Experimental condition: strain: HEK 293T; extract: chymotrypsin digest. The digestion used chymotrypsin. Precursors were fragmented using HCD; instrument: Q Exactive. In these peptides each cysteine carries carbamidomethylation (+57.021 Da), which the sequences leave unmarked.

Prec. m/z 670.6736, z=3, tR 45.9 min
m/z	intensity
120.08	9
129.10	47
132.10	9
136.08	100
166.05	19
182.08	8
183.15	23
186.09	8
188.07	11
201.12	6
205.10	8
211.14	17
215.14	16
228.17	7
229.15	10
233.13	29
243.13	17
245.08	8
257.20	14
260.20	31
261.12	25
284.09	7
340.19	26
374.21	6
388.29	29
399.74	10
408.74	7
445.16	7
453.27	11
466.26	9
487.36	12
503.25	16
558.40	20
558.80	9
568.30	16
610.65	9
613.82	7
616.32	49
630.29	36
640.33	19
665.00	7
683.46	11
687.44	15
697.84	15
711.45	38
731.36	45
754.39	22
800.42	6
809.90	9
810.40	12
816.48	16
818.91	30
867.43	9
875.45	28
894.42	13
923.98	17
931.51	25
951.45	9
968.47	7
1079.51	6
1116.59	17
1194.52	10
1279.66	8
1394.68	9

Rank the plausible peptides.
YPLEIDYGQDEEAVKKL
Confidence in the match: very strong
Other possibilities: n/a

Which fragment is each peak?
132.10: y1; 260.20: y2; 388.29: y3; 487.36: y4; 558.40: y5; 687.44: y6; 816.48: y7; 408.74: y7²⁺; 931.51: y8; 466.26: y8²⁺; 1116.59: y10; 558.80: y10²⁺; 1279.66: y11; 640.33: y11²⁺; 1394.68: y12; 697.84: y12²⁺; 754.39: y13²⁺; 818.91: y14²⁺; 875.45: y15²⁺; 923.98: y16²⁺; 616.32: y16³⁺; 261.12: b2; 374.21: b3; 503.25: b4; 731.36: b6; 894.42: b7; 951.45: b8; 1079.51: b9; 1194.52: b10; 399.74: y7-H2O²⁺; 809.90: y14-H2O²⁺; 810.40: y14-NH3²⁺; 233.13: a2; 665.00: prec-NH3³⁺; 183.15: PL-CO internal; 186.09: GQ internal; 211.14: PL internal; 215.14: LE-CO internal; 228.17: VK internal; 243.13: LE internal; 245.08: DE internal; 257.20: KK internal; 340.19: PLE internal; 445.16: DEEA internal; 453.27: PLEI internal; 568.30: PLEID internal; 136.08: immonium Y